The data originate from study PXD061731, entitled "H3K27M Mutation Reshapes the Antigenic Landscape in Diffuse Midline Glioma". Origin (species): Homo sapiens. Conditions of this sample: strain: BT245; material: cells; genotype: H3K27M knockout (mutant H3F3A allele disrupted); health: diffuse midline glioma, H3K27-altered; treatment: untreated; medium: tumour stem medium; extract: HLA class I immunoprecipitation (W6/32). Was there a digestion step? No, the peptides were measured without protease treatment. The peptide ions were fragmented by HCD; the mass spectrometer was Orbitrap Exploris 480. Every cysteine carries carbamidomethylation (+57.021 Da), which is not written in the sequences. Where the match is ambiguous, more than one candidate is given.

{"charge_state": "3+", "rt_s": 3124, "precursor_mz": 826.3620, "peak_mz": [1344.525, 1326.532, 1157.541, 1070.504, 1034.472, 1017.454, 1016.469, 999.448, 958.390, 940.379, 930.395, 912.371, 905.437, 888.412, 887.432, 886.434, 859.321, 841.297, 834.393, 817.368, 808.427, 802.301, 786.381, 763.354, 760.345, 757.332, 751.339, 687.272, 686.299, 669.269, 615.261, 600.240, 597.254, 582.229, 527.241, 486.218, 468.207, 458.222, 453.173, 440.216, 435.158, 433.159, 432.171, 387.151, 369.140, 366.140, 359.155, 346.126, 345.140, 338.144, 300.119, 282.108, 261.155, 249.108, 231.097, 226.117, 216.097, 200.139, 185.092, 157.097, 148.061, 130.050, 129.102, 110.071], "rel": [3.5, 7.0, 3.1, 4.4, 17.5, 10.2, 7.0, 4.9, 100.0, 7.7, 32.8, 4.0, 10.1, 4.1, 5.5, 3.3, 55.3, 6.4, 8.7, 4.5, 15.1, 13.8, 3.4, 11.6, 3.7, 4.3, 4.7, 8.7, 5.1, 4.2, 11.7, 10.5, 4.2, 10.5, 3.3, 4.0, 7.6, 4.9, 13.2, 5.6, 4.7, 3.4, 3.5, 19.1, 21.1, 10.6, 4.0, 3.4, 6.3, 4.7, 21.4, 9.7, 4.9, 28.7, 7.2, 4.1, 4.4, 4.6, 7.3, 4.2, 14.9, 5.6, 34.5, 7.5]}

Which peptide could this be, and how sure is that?
[+42.0106]-ADHSFSDGVPSDSVEAAKNASNTE, probability 99%

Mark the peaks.
110.071 [immonium H], 129.102 [int GV-CO], 130.050 [y1-H2O], 148.061 [y1], 157.097 [int GV], 185.092 [int PS], 200.139 [int AK], 216.097 [int NT], 231.097 [y2-H2O], 249.108 [y2], 282.108 [int PSD-H2O], 300.119 [int PSD], 338.144 [a3], 345.140 [y3-H2O], 346.126 [y3-NH3], 359.155 [int SDGV], 366.140 [b3], 387.151 [int PSDS], 432.171 [y4-H2O], 433.159 [y4-NH3], 435.158 [b4-H2O], 453.173 [b4], 486.218 [int PSDSV], 582.229 [b5-H2O], 600.240 [b5], 615.261 [int PSDSVE], 669.269 [b6-H2O], 687.272 [b6], 751.339 [y15-H2O^2+], 760.345 [y15^2+], 763.354 [y7], 802.301 [b7], 817.368 [y8-NH3], 834.393 [y8], 859.321 [b8], 888.412 [y9-NH3], 905.437 [y9], 930.395 [a9], 940.379 [b9-H2O], 958.390 [b9], 1016.469 [y10-H2O], 1017.454 [y10-NH3], 1034.472 [y10], 1326.532 [b13-H2O], 1344.525 [b13]

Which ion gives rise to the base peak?
Peak at m/z 958.390, assigned b9: the first 9 residues (ADHSFSDGV), charge 1+.

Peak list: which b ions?
b3, b4, b5, b6, b7, b8, b9 and b13.

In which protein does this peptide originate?
Nucleosome assembly protein 1-like 4 (NAP1L4, Q99733), residues 2 to 25.